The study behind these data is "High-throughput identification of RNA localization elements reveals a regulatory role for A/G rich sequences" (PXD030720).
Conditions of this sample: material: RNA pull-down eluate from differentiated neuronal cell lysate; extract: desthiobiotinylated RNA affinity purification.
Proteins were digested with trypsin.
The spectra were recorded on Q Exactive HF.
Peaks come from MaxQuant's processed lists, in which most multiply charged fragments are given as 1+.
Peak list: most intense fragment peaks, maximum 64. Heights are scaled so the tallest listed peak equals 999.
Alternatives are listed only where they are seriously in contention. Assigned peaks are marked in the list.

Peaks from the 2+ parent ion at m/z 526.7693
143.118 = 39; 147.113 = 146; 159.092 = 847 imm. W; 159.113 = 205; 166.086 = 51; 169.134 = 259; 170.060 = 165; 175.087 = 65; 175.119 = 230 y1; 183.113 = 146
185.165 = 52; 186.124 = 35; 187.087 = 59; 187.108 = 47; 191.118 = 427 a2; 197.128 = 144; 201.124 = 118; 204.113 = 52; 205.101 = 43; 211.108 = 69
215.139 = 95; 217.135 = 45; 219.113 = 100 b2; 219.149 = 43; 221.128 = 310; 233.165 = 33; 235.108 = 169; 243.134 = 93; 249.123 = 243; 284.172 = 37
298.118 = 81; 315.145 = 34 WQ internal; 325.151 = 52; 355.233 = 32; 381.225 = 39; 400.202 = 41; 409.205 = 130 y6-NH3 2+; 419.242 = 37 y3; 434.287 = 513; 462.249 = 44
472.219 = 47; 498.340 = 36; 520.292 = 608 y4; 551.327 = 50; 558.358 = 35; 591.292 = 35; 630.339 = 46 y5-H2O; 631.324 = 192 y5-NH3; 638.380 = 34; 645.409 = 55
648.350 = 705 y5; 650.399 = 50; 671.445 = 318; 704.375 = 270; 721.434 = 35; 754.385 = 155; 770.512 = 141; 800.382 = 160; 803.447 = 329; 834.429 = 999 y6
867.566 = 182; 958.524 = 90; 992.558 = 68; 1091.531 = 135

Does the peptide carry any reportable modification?
No modifications to list.

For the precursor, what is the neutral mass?
A neutral mass of 1051.524 Da follows from (m/z − 1.00728) × 2.

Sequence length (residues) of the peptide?
Residues: 8.

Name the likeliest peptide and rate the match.
AFWQTMIR, very strong

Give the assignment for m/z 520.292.
The peak at m/z 520.292 is y4: the last 4 residues (TMIR), charge 1+.

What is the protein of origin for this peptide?
Ribosomal RNA processing protein 1 homolog A (Rrp1, P56183), residues 98 to 105.

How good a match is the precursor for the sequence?
Since the calculated m/z is 526.7709, the error works out to -3.1 ppm.

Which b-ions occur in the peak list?
b2.